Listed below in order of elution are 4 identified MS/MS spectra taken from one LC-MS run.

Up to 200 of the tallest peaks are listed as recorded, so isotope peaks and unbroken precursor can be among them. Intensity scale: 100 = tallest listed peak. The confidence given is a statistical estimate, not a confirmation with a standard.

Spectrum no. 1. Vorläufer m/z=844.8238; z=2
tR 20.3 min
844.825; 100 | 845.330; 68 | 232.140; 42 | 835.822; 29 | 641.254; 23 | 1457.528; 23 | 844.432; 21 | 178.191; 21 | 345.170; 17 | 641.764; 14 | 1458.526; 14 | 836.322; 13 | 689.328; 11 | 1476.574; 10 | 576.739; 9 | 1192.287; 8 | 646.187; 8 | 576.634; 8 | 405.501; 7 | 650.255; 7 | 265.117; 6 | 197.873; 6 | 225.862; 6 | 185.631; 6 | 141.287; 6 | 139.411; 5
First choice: EYDEC(cam)TSDGREDGR [fairly high]
Modifications: carbamidomethylation on C5; Theoretical neutral mass: 1687.6380 Da; Mass error: -2.9 ppm; Neutral mass: 1687.633 Da; Order not shown by the fragments: E1-D3, C5-D8, G9-D12, G13-R14
Peak labels: 844.825 precursor++ | 845.330 precursor++ isotope | 232.140 y2 | 835.822 precursor-H2O++ | 641.254 y11++ | 1457.528 b12 | 1458.526 b12 isotope | 836.322 precursor-H2O++ isotope | 689.328 y6 | 576.739 y10++ | 265.117 a2

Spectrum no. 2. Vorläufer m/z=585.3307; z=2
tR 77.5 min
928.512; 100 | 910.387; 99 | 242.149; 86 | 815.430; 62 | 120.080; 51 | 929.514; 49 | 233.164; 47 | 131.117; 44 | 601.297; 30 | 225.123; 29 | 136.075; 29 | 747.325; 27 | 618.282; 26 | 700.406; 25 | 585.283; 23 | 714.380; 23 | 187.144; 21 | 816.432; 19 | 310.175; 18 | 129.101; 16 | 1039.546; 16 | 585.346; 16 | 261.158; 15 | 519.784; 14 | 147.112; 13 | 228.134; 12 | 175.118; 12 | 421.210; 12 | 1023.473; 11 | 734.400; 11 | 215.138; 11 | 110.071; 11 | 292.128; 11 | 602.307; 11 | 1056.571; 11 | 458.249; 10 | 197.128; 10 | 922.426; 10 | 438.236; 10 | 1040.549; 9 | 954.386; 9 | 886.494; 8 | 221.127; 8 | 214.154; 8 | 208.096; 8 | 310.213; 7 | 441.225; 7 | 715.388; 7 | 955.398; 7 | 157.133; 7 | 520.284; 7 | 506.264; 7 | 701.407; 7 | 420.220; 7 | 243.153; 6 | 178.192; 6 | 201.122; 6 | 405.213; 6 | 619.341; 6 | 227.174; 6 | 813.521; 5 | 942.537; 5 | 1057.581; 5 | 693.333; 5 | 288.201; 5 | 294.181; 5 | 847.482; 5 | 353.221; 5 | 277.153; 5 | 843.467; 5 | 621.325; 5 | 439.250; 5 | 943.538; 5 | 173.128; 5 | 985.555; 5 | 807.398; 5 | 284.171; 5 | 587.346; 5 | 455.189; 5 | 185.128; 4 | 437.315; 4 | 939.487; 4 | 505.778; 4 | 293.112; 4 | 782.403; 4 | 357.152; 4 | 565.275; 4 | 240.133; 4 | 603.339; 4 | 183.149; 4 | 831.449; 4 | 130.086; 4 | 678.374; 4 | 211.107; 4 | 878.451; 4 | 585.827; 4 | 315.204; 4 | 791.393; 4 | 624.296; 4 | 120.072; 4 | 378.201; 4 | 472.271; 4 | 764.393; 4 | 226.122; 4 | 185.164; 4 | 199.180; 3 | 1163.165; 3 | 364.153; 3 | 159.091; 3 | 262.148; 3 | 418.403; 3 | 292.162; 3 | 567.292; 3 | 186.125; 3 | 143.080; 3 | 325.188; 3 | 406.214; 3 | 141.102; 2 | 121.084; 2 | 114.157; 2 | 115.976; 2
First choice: LQLTLYQYK [high]
Modifications: none; Theoretical neutral mass: 1168.6492 Da; Mass error: -2.0 ppm; Neutral mass: 1168.647 Da; Order not shown by the fragments: none
Peak labels: 928.512 y7 | 242.149 b2 | 815.430 y6 | 929.514 y7 isotope | 601.297 y4 | 225.123 b2-NH3 | 136.075 imm Y | 714.380 y5 | 816.432 y6 isotope | 310.175 y2 | 129.101 y1-H2O | 1039.546 y8-NH3 | 519.784 y8-H2O++ | 147.112 y1 | 421.210 y3-NH3 | 1056.571 y8 | 438.236 y3 | 1040.549 y8-NH3 isotope | 214.154 a2 | 715.388 y5 isotope | 520.284 y8-H2O++ isotope | 420.220 y3-H2O | 243.153 b2 isotope | 405.213 internal LYQ | 1057.581 y8 isotope | 843.467 b7-NH3 | 439.250 b4-NH3 | 455.189 internal YQY | 130.086 y1-NH3 | 378.201 internal TLY | 406.214 internal LYQ isotope

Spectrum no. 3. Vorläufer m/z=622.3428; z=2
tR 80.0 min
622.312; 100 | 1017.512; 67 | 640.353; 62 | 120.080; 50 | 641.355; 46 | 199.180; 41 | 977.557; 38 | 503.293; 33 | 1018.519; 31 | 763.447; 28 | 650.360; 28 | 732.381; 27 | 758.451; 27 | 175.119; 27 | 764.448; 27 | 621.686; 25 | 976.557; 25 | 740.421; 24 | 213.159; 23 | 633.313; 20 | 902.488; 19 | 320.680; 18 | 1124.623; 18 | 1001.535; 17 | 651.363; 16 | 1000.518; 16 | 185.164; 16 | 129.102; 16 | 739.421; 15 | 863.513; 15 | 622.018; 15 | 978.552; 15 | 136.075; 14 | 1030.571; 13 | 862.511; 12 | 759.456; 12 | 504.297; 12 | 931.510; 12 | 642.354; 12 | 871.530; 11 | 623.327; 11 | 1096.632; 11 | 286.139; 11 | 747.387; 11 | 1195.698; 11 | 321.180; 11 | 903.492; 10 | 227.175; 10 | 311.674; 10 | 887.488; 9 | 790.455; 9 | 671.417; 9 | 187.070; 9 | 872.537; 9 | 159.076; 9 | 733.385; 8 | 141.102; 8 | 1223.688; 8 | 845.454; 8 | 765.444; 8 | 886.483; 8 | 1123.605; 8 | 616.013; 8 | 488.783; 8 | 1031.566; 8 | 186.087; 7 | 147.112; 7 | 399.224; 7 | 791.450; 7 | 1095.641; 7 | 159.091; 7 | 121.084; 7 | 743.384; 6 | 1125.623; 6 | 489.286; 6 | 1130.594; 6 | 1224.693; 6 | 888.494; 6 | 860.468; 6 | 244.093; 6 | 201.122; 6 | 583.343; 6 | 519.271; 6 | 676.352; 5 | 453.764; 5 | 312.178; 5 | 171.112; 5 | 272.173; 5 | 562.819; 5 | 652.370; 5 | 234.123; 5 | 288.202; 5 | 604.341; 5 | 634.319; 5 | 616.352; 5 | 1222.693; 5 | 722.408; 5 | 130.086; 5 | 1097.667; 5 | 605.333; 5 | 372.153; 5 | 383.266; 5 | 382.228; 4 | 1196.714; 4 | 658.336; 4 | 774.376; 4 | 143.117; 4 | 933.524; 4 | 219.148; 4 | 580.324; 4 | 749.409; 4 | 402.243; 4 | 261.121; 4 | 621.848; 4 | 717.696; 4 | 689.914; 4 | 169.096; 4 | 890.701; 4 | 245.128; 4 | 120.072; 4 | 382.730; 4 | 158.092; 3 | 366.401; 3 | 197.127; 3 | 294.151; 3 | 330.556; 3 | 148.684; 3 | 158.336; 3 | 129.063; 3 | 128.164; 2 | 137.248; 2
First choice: LIDGLVNAC(cam)IR [high]
Modifications: carbamidomethylation on C9; Theoretical neutral mass: 1242.6754 Da; Mass error: -3.5 ppm; Neutral mass: 1242.671 Da; Order not shown by the fragments: A8-C9
Peak labels: 1017.512 y9 | 199.180 a2 | 1018.519 y9 isotope | 732.381 y6 | 175.119 y1 | 633.313 y5 | 902.488 y8 | 286.139 internal IDG | 903.492 y8 isotope | 227.175 b2 | 733.385 y6 isotope | 399.224 b4 | 1130.594 y10 | 519.271 y4 | 288.202 y2 | 634.319 y5 isotope | 158.092 y1-NH3
Likely co-fragmented peptide: APIRPDIVNFVHTNLR (3+, m/z 621.35): 169.096 b2 | 402.243 y3 | 503.293 y4 | 640.353 y5 | 650.360 b6 | 739.421 y6 | 763.447 b7 | 862.511 b8 | 886.483 y7 | 976.557 b9 | 1222.693 b11

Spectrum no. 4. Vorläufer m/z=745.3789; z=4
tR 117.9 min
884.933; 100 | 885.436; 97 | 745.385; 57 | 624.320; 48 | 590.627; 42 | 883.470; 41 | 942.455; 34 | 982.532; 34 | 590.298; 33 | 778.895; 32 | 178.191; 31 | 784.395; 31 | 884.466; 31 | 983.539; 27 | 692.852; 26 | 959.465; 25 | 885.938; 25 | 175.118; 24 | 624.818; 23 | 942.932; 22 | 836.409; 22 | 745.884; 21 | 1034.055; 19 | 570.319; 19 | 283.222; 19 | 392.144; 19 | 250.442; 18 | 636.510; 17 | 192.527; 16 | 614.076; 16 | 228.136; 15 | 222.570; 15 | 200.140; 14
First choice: TFLHAVDVVLDPDTAHPDLFLSEDRR [fairly high]
Modifications: none; Theoretical neutral mass: 2977.4934 Da; Mass error: -2.3 ppm; Neutral mass: 2977.486 Da; Order not shown by the fragments: T1-D7, T14-A15, P17-R25
Peak labels: 884.933 y15++ | 885.436 y15++ isotope | 745.385 precursor++++ | 624.320 y10++ | 590.627 y15+++ isotope | 883.470 b8 | 942.455 y16++ | 982.532 b9 | 590.298 y15+++ | 778.895 y13++ | 784.395 b7 | 884.466 b8 isotope | 983.539 b9 isotope | 692.852 y11++ | 885.938 y15++ 2nd isotope | 175.118 y1 | 624.818 y10++ isotope | 836.409 y14++

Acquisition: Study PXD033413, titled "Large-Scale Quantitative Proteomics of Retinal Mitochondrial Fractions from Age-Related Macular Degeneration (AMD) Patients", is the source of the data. This sample is of Homo sapiens origin. Digestion: trypsin. The instrument in this experiment was Orbitrap Fusion Lumos.